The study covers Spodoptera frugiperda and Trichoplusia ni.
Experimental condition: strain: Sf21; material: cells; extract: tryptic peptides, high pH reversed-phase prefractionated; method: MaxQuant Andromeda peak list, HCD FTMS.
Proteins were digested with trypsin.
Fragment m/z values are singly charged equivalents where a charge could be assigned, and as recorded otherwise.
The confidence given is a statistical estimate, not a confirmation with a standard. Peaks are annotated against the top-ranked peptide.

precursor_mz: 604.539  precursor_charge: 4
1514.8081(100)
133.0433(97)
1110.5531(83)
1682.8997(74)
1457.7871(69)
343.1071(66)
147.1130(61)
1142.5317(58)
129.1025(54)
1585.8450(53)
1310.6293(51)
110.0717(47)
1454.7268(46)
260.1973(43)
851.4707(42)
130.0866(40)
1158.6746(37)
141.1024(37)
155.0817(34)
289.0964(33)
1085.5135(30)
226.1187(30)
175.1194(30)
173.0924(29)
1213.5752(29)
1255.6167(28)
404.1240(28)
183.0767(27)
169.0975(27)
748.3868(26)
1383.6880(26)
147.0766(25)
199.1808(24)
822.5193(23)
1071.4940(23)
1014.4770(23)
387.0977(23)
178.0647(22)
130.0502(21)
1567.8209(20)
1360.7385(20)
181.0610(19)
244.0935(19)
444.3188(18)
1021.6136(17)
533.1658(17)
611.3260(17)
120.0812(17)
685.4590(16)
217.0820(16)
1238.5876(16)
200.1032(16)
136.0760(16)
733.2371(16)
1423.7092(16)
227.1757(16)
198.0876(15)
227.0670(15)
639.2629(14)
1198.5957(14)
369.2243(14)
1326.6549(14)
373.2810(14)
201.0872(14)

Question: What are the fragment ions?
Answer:
147.11 → y1 +K
260.20 → y2 +L
373.28 → y3 +L
444.32 → y4 +A
685.46 → y6 +LQ
822.52 → y7 +H
1021.61 → y9 +AQ
1158.67 → y10 +H
1360.74 → y12 +SD
1457.79 → y13 +P
1514.81 → y14 +G
1585.85 → y15 +A
1682.90 → y16 +P
201.09 → b2 +EA
129.10 → y1-H2O
130.09 → y1-NH3
1567.82 → y15-H2O
183.08 → b2-H2O
343.11 → b3-H2O
173.09 → a2
226.12 → int(PAG)
404.12 → int(C(+57.02)QD)
533.17 → int(C(+57.02)QDE)
110.07 → imm H
133.04 → imm C(cam)

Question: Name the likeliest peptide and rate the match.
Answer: EAC(+57.02)QDEPAGPSDHAQHLQALLK (0.99)